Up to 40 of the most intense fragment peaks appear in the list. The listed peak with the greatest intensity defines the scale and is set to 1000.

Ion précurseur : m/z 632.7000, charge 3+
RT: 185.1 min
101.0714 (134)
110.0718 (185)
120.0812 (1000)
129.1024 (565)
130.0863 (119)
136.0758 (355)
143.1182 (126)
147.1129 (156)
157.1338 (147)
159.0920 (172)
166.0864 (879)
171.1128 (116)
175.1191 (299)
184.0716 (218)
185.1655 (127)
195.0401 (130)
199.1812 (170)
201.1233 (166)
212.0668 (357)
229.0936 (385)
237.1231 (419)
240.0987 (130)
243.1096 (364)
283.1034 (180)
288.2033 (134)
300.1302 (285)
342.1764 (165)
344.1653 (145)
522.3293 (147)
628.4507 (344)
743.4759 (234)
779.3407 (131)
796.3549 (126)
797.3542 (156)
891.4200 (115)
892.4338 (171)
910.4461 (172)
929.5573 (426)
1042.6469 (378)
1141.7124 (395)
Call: NNALNQVVLWDKIVLR with an M+1 precursor [0.90]
Cleavages seen: 9 of 15 | Precursor neutral mass: 1895.078 Da (M+1 peak)
Fragment assignments: 101.0714 immonium Q; 159.0920 immonium W; 175.1191 y1; 212.0668 b2-NH3; 229.0936 b2; 283.1034 b3-NH3; 288.2033 y2; 300.1302 b3; 342.1764 internal NQV; 628.4507 y5; 743.4759 y6; 929.5573 y7; 1042.6469 y8; 1141.7124 y9

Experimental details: The sample comes from Homo sapiens. Recorded for this sample: material: primary fibroblasts; treatment: interleukin 1-beta; extract: cytoplasmic fraction; method: Q Exactive, data-dependent, label-free. The proteins were cleaved with trypsin. Method used for fragmentation: HCD.